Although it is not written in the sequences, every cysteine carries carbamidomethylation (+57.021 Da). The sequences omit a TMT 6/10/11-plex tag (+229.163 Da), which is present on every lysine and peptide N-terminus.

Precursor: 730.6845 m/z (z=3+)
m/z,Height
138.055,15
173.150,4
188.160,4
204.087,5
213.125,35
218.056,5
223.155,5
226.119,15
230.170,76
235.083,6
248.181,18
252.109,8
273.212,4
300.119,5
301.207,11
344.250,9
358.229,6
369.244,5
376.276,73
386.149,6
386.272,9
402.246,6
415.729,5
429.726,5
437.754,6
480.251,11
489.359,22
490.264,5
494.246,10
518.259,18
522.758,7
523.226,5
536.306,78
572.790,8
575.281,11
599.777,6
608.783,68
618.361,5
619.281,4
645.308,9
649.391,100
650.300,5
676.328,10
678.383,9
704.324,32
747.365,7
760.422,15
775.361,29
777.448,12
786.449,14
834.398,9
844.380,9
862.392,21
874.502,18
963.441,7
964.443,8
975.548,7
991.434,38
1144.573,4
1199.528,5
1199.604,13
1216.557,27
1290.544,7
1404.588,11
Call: AGCGEASEPSDNHLCK (prob. 99%)
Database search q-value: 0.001
Stretches of unproven order: P9-D11
Fragment assignments: 376.276: y1 | 536.306: y2 | 649.391: y3 | 786.449: y4 | 1199.604: y8 | 301.207: b1 | 358.229: b2 | 518.259: b3 | 575.281: b4 | 704.324: b5 | 775.361: b6 | 862.392: b7 | 991.434: b8 | 1290.544: b11 | 1404.588: b12 | 844.380: b7-H2O | 273.212: a1 | 490.264: a3 | 676.328: a5 | 747.365: a6 | 834.398: a7 | 963.441: a8 | 252.109: internal NH | 300.119: internal PSD | 230.170: cleaved tag | 964.443: a8+i

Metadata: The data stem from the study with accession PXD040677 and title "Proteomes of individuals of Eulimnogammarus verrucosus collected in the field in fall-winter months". Sample details: organism: Eulimnogammarus verrucosus; material: whole body; setting: lake littoral, field collected. The proteins underwent trypsin digestion. The mass spectrometer was Q Exactive HF. Note that fragments of known charge are reported as if singly charged.